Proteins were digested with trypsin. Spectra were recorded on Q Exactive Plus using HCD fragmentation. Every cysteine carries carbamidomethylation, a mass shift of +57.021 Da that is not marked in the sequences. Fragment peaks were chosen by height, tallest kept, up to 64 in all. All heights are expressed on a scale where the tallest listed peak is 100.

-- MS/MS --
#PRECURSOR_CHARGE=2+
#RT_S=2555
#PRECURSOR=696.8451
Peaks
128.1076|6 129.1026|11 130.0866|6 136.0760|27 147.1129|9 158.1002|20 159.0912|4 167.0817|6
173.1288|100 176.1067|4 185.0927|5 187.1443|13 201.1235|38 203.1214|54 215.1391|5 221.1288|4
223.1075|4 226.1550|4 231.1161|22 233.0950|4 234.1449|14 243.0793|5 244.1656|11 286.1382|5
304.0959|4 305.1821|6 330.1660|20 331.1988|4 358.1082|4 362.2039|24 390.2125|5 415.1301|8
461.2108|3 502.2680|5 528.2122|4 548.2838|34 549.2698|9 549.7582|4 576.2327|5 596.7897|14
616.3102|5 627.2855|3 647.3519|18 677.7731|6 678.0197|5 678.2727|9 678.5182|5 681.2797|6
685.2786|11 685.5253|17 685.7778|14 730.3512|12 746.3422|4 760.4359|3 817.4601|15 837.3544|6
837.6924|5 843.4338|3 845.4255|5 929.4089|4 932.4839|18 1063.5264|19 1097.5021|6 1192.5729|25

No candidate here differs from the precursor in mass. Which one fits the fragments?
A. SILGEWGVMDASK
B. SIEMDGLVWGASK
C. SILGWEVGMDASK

Answer: B
The number of matched b and y ions is 6 for A, 17 for B and 6 for C.

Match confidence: 0.99
Explained peaks: 129.10: y1-H2O, 130.09: y1-NH3, 147.11: y1, 159.09: imm(W), 173.13: a2, 201.12: b2, 234.14: y2, 286.14: internal DGL, 304.10: internal MDG, 305.18: y3, 330.17: b3, 362.20: y4, 461.21: b4, 548.28: y5, 576.23: b5, 596.79: y11^2, 647.35: y6, 746.34: b7, 760.44: y7, 817.46: y8, 932.48: y9, 1063.53: y10, 1192.57: y11